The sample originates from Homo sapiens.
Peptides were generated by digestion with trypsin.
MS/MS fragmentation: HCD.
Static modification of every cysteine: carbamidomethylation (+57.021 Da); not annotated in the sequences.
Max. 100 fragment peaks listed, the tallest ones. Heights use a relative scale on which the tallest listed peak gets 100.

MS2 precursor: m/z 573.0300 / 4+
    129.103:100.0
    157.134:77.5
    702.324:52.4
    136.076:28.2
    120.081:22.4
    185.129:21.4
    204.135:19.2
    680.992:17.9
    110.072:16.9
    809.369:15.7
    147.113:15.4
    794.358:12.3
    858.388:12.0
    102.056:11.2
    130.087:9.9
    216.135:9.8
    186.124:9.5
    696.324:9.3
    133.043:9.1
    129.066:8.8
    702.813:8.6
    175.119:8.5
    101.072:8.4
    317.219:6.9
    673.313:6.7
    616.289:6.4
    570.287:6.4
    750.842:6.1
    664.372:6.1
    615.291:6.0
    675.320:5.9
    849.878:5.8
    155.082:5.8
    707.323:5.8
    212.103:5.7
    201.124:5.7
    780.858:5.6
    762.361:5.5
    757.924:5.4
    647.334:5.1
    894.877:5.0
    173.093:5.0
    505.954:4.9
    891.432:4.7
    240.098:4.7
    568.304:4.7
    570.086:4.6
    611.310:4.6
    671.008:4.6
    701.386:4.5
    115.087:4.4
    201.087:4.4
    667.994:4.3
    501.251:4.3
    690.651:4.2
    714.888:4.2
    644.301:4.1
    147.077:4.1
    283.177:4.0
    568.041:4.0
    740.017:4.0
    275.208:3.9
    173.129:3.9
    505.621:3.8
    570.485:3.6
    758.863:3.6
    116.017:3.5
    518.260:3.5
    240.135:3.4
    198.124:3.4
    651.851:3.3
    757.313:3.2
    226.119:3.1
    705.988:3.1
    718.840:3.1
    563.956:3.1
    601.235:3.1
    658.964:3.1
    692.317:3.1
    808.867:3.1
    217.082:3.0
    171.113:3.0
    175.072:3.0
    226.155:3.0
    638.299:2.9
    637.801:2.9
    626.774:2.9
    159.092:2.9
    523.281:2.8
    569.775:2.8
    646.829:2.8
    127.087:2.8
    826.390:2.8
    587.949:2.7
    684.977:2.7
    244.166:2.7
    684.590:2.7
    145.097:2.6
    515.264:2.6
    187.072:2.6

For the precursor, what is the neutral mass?
2288.091 Da, obtained as 4 × (m/z − 1.00728).

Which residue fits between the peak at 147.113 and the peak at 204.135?
The two peaks differ by 57.022; this matches glycine (G), residue mass 57.021.

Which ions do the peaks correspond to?
101.072,imm(Q)
120.081,imm(F)
129.103,y1-H2O+
130.087,y1-NH3+
147.113,y1+
157.134,a2+
185.129,b2+
186.124,y2-H2O+
204.135,y2+
244.166,a3+
317.219,y3+
615.291,y16+++
644.301,y17+++
673.313,y18+++
702.324,y19+++
707.323,y12++
718.840,b14++
740.017,y20+++
750.842,y13++
762.361,y14-CH4SO++
794.358,y14++
826.390,y15-CH4SO++
849.878,y15-NH3++
858.388,y15++

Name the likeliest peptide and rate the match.
ALSSSKQSSSSRDDNM[Oxidation]FQIGK
Match probability: 90%

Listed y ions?
y1, y2, y3, y12, y13, y14, y15, y16, y17, y18, y19 and y20.

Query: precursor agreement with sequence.
Theoretical m/z = 573.0248, thus error = +9.0 ppm.

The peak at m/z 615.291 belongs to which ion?
The annotation at m/z 615.291 is y16+++, which stands for the last 16 residues (KQSSSSRDDNMFQIGK), charge 3+.

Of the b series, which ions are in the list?
b2 and b14.